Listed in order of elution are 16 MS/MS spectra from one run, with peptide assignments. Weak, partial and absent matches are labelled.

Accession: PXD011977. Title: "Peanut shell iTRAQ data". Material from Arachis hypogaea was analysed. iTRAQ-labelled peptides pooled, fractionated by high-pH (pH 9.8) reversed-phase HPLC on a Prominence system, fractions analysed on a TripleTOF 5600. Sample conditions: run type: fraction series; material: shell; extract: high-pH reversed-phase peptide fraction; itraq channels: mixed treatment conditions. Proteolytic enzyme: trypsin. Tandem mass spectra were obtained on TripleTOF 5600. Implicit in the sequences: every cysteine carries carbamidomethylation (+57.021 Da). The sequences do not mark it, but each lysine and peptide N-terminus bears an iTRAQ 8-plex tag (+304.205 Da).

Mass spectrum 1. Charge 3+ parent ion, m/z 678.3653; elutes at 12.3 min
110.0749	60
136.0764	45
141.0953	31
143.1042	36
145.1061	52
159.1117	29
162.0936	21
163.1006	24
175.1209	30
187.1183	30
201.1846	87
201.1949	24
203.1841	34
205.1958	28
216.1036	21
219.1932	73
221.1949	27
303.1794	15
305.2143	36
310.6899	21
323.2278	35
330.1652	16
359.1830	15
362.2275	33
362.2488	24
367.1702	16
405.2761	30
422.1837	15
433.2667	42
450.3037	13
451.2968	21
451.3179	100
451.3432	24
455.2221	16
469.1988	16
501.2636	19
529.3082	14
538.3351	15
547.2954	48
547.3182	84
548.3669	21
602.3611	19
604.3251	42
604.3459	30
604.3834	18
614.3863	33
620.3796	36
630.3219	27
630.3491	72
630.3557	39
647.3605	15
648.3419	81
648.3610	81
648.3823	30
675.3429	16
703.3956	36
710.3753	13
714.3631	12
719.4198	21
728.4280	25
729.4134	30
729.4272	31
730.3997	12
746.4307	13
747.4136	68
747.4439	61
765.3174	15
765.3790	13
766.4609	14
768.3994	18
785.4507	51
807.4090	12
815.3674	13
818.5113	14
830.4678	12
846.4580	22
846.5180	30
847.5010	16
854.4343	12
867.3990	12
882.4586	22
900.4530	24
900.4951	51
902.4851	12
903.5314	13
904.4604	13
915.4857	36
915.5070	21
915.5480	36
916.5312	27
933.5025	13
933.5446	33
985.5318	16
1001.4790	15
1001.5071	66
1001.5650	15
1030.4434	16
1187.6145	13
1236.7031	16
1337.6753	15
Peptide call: no peptide assigned

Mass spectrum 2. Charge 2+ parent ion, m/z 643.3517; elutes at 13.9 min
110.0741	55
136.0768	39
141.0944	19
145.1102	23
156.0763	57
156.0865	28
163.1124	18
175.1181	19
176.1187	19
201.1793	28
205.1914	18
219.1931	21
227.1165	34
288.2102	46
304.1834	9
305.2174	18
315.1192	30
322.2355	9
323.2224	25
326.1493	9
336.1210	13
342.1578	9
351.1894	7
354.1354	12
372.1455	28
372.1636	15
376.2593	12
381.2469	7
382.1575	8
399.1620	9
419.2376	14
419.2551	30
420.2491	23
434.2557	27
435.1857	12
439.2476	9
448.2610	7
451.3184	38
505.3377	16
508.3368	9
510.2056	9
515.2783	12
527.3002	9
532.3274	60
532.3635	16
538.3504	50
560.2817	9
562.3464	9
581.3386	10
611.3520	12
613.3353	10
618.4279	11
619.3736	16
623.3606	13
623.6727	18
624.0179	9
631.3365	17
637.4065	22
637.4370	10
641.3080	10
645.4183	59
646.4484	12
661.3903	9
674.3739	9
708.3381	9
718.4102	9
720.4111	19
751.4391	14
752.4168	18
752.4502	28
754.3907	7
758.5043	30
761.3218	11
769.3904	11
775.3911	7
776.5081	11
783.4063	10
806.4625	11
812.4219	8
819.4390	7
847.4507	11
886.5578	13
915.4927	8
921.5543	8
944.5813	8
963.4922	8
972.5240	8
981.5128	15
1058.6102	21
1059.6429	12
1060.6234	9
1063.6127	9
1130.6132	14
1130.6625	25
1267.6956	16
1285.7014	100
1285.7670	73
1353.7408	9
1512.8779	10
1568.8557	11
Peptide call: no confident match

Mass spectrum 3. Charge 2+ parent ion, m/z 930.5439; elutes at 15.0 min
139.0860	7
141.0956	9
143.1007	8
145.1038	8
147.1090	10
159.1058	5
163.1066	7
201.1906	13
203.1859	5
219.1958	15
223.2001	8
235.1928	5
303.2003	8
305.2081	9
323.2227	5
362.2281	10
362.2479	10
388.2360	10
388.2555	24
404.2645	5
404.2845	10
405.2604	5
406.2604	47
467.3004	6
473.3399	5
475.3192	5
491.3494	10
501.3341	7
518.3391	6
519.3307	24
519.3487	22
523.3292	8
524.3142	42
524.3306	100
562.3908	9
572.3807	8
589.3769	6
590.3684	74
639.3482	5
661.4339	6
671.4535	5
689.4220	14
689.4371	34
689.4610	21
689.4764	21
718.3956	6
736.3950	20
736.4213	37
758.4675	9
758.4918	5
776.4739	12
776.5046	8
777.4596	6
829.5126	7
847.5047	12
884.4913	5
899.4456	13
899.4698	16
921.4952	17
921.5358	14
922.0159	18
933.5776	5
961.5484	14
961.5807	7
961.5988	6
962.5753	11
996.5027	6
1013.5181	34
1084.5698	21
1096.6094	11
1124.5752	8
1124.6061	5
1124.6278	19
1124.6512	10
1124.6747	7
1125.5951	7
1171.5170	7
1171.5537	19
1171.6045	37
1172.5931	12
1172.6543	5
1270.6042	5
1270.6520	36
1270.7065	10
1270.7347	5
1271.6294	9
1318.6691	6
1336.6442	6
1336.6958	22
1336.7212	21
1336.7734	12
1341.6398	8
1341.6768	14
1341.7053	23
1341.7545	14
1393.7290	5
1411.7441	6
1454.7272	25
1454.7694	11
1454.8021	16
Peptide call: TLGLSGCSSLEK
Probability: 35%
Not ruled out: n/a
Peak labels: 406.2604 b(1), 1171.6045 y(8), 1341.7053 y(10), 519.3487 b(2), 689.4610 b(4), 1084.5698 y(7), 922.0159 precursor-NH3^2+, 921.5358 precursor-H2O^2+, 776.4739 b(5), 1454.7694 y(11), 491.3494 a(2), 758.4675 b(5)-H2O, 501.3341 b(2)-H2O, 671.4535 b(4)-H2O

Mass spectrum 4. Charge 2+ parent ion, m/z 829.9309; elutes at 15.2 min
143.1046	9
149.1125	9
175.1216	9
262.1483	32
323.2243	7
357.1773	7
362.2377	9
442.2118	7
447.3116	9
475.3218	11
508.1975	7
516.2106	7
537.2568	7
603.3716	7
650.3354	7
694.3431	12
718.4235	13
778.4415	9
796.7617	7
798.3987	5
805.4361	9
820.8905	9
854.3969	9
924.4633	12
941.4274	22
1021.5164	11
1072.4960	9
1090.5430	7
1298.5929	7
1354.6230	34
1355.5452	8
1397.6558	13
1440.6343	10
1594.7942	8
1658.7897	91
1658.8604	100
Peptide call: GIQDSFGVSSDSR
Probability: 90%
Not ruled out: n/a
Modifications: only the fixed ones; Calculated monoisotopic mass: 1657.8214 Da; Backbone bonds with an ion: 7 of 12; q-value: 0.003; Order not shown by the fragments: F6-D11
Peak labels: 262.1483 y(2), 941.4274 y(9), 475.3218 b(2), 175.1216 y(1), 362.2377 b(1), 805.4361 b(5), 854.3969 y(8), 603.3716 b(3)

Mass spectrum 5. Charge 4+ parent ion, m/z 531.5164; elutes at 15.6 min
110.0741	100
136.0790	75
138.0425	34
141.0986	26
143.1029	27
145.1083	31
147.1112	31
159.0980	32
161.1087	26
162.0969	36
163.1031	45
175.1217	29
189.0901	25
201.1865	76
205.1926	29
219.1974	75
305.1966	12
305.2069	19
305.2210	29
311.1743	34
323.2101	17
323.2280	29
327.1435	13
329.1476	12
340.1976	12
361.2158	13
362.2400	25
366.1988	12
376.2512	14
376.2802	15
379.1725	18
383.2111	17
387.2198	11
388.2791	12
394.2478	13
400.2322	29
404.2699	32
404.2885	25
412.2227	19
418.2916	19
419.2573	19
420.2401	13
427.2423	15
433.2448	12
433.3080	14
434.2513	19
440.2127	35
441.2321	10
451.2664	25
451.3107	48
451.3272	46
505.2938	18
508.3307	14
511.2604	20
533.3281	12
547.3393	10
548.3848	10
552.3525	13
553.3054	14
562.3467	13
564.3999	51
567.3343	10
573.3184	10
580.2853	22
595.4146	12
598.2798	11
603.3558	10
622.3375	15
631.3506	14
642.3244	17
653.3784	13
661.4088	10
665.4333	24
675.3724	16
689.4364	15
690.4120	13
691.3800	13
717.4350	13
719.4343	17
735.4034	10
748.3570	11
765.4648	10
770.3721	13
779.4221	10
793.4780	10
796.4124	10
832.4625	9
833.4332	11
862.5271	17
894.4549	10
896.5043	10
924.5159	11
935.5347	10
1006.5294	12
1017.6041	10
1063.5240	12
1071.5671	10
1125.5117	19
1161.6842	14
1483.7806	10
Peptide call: unknown

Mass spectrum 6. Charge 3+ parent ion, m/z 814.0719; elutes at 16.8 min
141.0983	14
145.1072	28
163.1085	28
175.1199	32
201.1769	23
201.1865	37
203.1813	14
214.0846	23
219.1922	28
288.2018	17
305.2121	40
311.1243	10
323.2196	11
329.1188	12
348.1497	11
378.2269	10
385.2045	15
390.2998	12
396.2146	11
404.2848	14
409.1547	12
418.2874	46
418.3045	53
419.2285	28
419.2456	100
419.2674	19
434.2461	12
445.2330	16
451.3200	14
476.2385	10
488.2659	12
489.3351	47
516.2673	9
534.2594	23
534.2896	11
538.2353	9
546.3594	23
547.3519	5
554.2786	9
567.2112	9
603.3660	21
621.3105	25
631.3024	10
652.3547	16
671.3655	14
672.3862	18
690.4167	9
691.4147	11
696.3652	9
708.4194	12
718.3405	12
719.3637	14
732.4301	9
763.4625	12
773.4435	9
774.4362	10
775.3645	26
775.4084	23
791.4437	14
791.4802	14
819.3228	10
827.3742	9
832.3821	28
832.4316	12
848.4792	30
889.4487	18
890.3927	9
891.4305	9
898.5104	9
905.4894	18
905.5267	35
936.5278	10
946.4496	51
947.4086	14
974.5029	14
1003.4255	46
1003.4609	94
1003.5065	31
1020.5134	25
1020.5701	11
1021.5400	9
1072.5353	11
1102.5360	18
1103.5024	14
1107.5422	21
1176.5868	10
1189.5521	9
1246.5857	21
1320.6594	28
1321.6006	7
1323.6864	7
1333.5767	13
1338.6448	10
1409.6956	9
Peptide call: TTRVPEWCGCGCRPMLR
Probability: 30%
Not ruled out: n/a
Peak labels: 419.2456 y(3), 305.2121 intact tag, 175.1199 y(1), 889.4487 y(7), 672.3862 y(5), 288.2018 y(2), 445.2330 y(7)^2+, 832.4316 y(6), 696.3652 b(9)^2+

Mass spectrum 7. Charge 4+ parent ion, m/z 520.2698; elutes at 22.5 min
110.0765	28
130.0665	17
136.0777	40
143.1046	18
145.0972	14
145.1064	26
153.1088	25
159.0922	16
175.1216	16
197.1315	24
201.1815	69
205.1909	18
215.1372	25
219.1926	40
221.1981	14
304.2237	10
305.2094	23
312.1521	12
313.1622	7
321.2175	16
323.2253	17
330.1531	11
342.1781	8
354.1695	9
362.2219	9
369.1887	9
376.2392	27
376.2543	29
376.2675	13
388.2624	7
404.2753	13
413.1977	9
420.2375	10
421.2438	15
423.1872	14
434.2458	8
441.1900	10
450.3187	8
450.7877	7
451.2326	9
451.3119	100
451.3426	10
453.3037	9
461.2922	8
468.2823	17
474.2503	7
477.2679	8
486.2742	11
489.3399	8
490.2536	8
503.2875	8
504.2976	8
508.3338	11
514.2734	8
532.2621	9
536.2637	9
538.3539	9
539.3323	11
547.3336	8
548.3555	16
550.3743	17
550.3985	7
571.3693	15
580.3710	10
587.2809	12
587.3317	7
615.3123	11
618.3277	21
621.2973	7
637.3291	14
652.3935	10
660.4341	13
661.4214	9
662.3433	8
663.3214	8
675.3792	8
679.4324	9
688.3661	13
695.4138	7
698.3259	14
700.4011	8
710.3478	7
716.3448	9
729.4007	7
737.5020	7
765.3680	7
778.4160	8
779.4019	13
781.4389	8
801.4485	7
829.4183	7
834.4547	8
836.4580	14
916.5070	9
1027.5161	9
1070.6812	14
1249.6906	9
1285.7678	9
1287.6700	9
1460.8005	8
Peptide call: unassigned

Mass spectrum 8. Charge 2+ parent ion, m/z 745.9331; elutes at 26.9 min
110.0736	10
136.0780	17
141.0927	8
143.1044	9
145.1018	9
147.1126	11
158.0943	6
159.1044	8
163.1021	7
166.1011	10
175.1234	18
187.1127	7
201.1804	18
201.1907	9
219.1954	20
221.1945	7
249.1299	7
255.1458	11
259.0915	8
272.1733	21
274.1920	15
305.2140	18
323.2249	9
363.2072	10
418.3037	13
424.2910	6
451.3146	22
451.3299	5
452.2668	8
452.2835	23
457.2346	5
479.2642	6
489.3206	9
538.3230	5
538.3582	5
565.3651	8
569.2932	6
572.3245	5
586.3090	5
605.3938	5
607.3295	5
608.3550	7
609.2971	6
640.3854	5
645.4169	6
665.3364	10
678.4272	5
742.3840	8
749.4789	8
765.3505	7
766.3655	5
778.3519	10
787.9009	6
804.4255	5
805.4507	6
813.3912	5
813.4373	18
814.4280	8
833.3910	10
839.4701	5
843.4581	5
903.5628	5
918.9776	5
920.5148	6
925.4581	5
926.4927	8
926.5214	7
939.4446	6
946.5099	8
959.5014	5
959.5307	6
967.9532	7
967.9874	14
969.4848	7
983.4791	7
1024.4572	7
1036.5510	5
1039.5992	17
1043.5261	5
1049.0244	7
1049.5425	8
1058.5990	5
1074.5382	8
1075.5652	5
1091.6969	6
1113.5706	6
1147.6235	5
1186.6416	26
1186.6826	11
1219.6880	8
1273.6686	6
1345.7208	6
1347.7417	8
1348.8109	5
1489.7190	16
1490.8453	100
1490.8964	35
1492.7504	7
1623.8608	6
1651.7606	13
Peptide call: FLIAGVGQEPR
Probability: 70%
Not ruled out: n/a
Peak labels: 452.2835 b(1), 272.1733 y(2), 813.4373 y(8), 305.2140 intact tag, 1039.5992 y(10), 255.1458 y(2)-NH3, 749.4789 b(4), 742.3840 y(7), 565.3651 b(2), 1219.6880 b(9), 926.4927 y(9), 158.0943 y(1)-NH3, 424.2910 a(1)

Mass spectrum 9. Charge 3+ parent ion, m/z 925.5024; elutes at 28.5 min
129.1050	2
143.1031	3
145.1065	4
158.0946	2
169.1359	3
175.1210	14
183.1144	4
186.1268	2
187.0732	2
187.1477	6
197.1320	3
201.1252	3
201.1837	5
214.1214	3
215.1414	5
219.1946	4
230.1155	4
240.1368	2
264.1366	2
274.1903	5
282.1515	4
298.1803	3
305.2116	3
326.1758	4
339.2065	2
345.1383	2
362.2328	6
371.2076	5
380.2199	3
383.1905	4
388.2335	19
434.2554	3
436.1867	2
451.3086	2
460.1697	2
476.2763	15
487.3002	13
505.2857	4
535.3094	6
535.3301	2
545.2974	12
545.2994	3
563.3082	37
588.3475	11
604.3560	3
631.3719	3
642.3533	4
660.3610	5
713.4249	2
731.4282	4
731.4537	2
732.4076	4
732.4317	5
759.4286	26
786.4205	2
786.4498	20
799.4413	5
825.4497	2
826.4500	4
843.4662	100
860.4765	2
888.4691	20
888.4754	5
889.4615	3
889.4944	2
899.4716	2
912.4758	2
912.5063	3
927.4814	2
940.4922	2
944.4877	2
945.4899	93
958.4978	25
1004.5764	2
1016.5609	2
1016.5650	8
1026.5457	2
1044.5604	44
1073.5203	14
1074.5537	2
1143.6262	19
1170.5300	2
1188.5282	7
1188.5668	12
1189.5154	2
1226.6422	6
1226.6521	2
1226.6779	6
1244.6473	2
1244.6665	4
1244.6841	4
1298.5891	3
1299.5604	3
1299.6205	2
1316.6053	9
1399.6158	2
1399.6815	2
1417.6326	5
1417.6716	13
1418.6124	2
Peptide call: not identified

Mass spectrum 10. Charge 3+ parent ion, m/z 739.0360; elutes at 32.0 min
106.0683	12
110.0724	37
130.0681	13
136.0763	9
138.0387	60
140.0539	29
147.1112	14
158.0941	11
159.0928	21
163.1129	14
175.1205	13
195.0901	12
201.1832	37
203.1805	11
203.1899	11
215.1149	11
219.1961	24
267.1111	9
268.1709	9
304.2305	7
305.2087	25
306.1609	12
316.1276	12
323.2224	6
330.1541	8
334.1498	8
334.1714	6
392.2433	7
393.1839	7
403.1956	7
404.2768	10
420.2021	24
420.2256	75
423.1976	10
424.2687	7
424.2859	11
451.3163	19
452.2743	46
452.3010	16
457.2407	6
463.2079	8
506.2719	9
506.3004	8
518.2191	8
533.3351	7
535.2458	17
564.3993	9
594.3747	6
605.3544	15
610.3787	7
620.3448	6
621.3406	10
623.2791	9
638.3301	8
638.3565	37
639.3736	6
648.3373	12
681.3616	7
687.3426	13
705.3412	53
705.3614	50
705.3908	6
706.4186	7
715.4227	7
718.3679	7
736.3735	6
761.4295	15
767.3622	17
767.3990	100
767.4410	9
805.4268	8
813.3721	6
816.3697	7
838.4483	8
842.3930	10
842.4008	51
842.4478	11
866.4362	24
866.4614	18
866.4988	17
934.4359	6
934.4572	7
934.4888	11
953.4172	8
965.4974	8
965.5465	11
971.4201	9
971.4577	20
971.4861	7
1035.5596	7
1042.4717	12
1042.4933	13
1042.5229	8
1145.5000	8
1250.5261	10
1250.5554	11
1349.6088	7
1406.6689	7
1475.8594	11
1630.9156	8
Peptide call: unidentified

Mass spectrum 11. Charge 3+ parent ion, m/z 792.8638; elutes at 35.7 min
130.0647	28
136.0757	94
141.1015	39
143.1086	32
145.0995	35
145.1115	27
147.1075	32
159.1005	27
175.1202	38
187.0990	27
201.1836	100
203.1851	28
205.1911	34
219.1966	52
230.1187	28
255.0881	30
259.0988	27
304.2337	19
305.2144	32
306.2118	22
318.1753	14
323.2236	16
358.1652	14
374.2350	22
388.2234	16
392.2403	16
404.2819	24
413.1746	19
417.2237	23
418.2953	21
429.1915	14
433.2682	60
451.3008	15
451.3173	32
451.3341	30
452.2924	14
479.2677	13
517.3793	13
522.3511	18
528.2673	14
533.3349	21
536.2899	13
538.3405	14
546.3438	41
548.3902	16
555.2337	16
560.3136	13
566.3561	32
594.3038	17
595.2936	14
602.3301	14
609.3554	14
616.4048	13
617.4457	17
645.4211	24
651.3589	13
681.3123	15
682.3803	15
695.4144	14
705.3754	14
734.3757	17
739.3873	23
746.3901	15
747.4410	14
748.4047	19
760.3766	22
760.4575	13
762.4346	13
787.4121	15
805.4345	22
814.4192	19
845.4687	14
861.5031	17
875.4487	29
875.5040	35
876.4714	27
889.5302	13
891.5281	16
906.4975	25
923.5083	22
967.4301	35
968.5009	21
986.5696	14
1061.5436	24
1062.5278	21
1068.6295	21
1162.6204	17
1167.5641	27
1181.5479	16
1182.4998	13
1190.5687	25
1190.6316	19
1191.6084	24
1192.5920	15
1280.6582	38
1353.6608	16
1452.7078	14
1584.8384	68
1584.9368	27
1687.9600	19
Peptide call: unidentified

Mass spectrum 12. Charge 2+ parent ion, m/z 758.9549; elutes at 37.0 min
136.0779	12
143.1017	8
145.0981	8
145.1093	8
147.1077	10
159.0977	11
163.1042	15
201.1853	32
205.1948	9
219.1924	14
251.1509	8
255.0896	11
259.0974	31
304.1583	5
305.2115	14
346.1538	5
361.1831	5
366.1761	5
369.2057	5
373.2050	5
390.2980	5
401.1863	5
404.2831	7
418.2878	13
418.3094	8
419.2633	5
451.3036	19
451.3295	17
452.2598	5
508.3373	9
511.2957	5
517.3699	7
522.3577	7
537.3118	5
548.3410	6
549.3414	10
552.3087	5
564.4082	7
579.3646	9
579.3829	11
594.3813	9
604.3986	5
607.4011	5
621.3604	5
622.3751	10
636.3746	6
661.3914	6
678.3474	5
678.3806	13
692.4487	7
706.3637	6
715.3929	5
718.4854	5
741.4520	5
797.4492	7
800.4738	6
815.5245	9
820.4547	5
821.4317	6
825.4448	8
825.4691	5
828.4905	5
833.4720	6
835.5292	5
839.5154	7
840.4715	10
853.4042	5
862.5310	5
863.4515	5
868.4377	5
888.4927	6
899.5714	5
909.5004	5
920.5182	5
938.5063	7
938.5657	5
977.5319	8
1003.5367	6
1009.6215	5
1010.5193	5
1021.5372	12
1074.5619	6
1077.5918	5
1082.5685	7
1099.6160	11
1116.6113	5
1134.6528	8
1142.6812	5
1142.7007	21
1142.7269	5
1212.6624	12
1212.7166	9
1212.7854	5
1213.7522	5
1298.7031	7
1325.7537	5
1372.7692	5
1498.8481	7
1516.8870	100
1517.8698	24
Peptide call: LMEFIGAK
Probability: 75%
Not ruled out: n/a
Peak labels: 305.2115 intact tag, 678.3806 b(3), 579.3829 y(3), 1099.6160 y(7), 549.3414 b(2), 977.5319 b(6)-H2O, 825.4448 b(4), 839.5154 y(5), 1082.5685 y(7)-NH3, 522.3577 y(2), 692.4487 y(4), 390.2980 a(1), 920.5182 b(5)-H2O

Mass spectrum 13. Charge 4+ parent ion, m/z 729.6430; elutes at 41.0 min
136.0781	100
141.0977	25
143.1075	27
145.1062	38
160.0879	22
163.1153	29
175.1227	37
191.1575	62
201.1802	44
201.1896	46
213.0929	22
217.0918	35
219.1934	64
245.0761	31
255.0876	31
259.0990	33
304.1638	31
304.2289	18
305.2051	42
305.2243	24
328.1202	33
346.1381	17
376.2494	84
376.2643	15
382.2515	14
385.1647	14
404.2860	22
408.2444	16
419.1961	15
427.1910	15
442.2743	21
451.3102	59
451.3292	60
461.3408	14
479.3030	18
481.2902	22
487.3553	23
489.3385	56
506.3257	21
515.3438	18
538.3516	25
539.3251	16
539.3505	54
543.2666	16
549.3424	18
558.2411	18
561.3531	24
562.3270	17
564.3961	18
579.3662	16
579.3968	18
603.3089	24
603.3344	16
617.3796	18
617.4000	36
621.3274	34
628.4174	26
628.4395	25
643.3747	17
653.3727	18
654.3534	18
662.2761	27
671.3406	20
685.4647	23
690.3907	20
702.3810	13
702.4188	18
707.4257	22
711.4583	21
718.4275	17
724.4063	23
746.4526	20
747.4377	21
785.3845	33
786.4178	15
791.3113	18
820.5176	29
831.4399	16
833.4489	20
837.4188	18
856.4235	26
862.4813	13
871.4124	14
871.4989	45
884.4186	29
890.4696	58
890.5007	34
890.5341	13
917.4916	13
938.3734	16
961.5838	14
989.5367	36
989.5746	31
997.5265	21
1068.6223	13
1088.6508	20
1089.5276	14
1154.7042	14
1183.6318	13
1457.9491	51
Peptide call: ALQESGVVVDETEFSEALQQK
Probability: 80%
Not ruled out: n/a
Peak labels: 376.2494 b(1), 451.3102 y(1), 489.3385 b(2), 617.4000 b(3), 890.5007 b(6), 989.5746 b(7), 820.5176 y(4), 856.4235 y(12)-NH3^2+, 707.4257 y(3), 579.3662 y(2), 461.3408 a(2)

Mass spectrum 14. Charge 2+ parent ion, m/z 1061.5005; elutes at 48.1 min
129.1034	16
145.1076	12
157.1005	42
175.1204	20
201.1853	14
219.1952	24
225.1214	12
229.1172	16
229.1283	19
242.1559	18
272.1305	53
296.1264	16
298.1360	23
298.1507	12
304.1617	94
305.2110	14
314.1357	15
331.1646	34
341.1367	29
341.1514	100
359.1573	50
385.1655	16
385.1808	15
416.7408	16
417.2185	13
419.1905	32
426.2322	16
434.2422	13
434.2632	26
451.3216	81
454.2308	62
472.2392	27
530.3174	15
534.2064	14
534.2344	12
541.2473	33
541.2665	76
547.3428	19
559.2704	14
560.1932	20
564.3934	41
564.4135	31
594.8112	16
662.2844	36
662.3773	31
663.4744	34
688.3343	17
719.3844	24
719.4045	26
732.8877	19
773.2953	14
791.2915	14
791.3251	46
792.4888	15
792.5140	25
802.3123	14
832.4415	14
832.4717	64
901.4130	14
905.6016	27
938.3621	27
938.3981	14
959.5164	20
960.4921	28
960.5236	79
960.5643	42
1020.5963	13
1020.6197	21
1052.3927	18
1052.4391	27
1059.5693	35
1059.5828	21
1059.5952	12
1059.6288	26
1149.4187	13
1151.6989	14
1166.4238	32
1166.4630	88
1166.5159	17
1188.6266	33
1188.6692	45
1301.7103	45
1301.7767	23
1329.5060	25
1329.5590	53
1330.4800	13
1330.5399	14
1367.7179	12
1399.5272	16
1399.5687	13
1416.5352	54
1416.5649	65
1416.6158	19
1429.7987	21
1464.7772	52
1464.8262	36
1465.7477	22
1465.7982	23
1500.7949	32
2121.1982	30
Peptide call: unassigned

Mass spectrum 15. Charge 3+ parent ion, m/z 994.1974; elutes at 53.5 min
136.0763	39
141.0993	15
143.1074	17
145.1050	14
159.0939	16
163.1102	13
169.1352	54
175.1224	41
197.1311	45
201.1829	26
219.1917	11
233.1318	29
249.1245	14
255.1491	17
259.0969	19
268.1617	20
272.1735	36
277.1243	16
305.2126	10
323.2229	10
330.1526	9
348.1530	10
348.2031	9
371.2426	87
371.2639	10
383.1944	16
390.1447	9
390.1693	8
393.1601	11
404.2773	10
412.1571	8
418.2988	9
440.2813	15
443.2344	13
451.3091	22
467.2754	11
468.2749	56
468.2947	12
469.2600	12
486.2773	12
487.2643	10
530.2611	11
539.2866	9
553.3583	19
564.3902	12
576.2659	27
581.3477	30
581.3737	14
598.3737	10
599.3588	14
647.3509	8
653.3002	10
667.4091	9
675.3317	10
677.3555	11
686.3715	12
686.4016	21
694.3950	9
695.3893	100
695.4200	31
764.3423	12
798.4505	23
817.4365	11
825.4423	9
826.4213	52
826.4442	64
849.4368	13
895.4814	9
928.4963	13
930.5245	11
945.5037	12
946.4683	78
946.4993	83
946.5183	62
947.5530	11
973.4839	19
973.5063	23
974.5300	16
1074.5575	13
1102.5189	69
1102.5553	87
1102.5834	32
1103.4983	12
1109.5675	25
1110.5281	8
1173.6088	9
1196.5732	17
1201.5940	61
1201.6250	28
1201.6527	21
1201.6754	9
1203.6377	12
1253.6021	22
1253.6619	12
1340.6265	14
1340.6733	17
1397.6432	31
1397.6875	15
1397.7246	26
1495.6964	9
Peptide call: unidentified
Some peaks fit a peptide that may have been co-isolated: YLNMFEVPVANGSGSYPYSLDVPR, 3+, precursor 993.86. Ions: 272.1735 y(2), 371.2426 y(3), 826.4442 b(4), 946.4993 y(8), 973.5063 b(5), 1102.5553 b(6), 1109.5675 y(9), 1201.6250 b(7)

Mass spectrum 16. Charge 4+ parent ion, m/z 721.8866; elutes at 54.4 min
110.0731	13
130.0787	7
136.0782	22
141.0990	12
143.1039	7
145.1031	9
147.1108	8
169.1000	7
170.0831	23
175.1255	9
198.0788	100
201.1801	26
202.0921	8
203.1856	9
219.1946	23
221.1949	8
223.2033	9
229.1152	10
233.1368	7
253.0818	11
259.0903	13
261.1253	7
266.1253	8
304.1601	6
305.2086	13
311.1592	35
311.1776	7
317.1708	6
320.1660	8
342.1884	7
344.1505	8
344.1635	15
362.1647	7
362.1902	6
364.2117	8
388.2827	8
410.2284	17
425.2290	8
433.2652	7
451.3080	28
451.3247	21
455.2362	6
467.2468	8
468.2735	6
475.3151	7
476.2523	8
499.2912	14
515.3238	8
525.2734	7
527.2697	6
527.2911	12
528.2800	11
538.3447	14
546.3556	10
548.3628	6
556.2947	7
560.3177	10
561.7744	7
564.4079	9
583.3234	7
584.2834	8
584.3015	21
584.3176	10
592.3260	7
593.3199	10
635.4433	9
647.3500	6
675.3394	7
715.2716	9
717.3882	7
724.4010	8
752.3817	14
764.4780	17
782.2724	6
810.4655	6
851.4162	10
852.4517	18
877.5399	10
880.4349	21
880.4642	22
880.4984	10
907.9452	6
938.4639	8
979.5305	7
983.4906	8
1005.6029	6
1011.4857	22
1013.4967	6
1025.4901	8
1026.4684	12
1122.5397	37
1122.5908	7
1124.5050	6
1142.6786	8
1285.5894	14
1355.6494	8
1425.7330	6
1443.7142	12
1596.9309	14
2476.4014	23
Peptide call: QLAIESSLADAVSQGMSPADSAK
Probability: 25%
Not ruled out: n/a
Peak labels: 584.3015 y(9)^2+, 451.3247 y(1), 305.2086 intact tag, 546.3556 b(2), 724.4010 y(4), 979.5305 y(7), 433.2652 b(1), 717.3882 precursor-H2O^4+, 1013.4967 y(18)^2+